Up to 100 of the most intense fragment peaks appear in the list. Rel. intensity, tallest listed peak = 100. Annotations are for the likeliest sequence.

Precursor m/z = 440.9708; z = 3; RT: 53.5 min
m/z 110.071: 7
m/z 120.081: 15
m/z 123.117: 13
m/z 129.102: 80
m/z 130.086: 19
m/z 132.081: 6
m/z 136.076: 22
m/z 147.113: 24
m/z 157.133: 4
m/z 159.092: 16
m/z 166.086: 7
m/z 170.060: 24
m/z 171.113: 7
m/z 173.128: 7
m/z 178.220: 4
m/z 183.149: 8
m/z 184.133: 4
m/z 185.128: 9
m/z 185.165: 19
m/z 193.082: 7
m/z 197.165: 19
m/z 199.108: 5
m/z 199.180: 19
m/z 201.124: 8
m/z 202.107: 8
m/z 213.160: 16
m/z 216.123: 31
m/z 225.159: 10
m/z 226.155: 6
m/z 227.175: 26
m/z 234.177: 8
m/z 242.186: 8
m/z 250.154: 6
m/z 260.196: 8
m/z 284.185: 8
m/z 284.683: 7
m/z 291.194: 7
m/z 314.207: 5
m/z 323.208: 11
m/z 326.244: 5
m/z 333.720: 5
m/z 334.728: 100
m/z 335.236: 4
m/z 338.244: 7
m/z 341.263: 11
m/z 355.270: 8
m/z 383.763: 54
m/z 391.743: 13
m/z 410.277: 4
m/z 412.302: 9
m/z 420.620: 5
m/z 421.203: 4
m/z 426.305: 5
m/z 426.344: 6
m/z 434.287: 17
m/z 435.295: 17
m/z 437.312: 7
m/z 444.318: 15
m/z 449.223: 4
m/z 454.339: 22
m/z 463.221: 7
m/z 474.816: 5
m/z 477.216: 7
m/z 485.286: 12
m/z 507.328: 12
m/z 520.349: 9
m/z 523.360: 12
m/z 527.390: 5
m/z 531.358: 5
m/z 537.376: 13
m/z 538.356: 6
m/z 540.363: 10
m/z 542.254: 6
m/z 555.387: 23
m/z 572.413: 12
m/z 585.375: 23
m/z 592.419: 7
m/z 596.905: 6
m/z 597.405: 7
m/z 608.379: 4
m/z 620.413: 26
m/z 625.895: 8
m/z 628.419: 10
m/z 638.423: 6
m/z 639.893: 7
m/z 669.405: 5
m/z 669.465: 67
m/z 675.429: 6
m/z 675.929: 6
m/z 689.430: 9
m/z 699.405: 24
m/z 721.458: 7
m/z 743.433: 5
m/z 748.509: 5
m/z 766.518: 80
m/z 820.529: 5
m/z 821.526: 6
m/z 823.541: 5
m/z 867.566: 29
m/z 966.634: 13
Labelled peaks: 147.11 = y1, 260.20 = y2, 444.32 = y4, 572.41 = y5, 669.47 = y6, 335.24 = y6++, 766.52 = y7, 383.76 = y7++, 867.57 = y8, 434.29 = y8++, 966.63 = y9, 540.36 = y10++, 596.91 = y11++, 242.19 = b2, 355.27 = b3, 454.34 = b4, 555.39 = b5, 474.82 = b9++, 531.36 = b10++, 129.10 = y1-H2O, 130.09 = y1-NH3, 426.31 = y4-H2O, 225.16 = b2-NH3, 338.24 = b3-NH3, 437.31 = b4-NH3, 537.38 = b5-H2O, 538.36 = b5-NH3, 426.34 = a4, 527.39 = a5, 435.30 = parent-NH3+++, 314.21 = int. LVT, 323.21 = int. PPK, 326.24 = int. LLV, 410.28 = int. PKAL, 507.33 = int. PPKAL, 523.36 = int. PKALL, 620.41 = int. PPKALL, 597.41 = y11++ M+1
Leading candidate: KLLVTPPKALLK, 99%
PTMs: none | Error: +0.1 ppm | Matched intensity: 49% | Bonds covered: 11 of 11 | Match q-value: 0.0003 | Source protein: Alanine--glyoxylate aminotransferase (AGXT, P21549) | Residues: 5-16 | Species: Homo sapiens | Observed mass: 1319.891 Da | Stretches of unproven order: none

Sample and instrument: The analysed material came from Homo sapiens. The sample: extract: HLA-I bound peptides (immunoprecipitation). Protease treatment was omitted before the peptides were measured. Instrument = Orbitrap Fusion Lumos; fragmentation = HCD.